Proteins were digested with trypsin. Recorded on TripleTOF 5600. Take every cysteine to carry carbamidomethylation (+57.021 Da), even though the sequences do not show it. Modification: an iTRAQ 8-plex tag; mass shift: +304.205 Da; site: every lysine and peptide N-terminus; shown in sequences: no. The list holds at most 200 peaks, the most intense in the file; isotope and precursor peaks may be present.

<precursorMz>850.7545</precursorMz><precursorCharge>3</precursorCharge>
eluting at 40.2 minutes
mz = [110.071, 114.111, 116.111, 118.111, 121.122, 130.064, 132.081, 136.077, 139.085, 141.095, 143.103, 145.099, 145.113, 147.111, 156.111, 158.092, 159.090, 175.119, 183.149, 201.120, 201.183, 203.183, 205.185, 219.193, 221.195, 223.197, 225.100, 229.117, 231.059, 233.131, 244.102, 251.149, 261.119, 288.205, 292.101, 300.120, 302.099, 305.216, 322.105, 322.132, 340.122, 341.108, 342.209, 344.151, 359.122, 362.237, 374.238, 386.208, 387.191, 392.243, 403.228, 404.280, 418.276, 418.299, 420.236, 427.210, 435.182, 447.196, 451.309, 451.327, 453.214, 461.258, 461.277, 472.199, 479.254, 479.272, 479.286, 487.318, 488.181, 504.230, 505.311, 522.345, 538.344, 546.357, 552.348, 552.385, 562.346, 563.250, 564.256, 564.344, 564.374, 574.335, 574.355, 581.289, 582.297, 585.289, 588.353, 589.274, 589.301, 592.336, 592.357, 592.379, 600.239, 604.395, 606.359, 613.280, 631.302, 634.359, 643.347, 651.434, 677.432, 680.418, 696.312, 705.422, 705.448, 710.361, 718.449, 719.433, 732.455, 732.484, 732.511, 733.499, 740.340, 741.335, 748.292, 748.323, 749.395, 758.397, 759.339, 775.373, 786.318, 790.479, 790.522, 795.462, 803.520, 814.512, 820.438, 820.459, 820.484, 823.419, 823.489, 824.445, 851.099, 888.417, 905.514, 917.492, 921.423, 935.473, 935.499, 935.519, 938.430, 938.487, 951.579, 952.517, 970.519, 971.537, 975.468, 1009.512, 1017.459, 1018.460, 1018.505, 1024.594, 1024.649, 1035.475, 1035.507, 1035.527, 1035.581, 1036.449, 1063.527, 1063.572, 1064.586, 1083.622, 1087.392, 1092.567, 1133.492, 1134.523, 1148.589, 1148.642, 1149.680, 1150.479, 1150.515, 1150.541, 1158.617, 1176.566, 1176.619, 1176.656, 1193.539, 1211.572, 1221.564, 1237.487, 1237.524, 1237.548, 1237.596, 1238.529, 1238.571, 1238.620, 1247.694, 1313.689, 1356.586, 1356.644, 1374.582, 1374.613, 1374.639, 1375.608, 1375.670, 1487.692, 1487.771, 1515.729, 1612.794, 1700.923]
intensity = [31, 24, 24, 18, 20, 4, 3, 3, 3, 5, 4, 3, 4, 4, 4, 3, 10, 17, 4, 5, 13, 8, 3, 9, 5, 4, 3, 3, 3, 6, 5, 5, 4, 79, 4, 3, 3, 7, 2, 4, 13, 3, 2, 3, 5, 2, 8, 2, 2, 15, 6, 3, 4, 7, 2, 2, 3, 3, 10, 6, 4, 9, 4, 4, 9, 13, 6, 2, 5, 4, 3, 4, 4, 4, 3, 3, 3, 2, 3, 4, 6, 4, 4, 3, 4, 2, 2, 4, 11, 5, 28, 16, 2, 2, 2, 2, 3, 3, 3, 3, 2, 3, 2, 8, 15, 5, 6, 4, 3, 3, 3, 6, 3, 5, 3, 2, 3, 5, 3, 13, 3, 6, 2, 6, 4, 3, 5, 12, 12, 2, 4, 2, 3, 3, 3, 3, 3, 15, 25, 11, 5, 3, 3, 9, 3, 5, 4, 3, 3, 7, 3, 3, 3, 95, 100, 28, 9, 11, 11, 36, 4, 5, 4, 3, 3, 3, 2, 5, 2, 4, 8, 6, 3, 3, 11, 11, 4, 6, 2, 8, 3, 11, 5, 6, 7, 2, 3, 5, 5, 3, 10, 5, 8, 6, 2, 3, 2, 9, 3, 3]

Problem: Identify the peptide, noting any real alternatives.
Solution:
  SSILDDQLHSDPYWGEDLR (99%)

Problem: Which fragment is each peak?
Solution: 1035.475: y(8), 288.205: y(2), 1063.572: b(7), 110.071: immonium H, 592.357: b(3), 935.499: b(6), 116.111: reporter, 114.111: reporter, 121.122: reporter, 118.111: reporter, 175.119: y(1), 392.243: b(1), 705.448: b(4), 775.373: y(6), 479.272: b(2), 820.459: b(5), 1176.656: b(8), 1237.548: y(10), 589.301: y(5), 159.090: immonium W, 461.258: b(2)-H2O, 1150.515: y(9), 1018.460: y(8)-NH3, 1375.608: y(11) iso1, 564.374: a(3), 403.228: y(3), 1374.613: y(11), 758.397: b(11)²⁺, 1356.586: y(11)-H2O, 1148.642: a(8), 1313.689: b(9), 251.149: internal LH, 938.430: y(7), 359.122: internal DDQ, 488.181: internal WGED, 574.355: b(3)-H2O, 136.077: immonium Y, 748.292: internal PYWGED, 917.492: b(6)-H2O, 158.092: y(1)-NH3, 225.100: internal HS, 231.059: internal DD, 1017.459: y(8)-H2O, 1612.794: b(12), 921.423: y(7)-NH3, 229.117: internal LD, 1158.617: b(8)-H2O, 300.120: internal SDP, 302.099: internal GED, 1133.492: y(9)-NH3, 1487.692: y(12), 386.208: y(3)-NH3

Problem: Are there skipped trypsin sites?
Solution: No site was missed.

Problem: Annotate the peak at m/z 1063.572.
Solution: m/z 1063.572: b(7), the first 7 residues (SSILDDQ), charge 1+.

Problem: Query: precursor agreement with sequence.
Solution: The calculated m/z comes out at 850.7520, for an error of +3.0 ppm.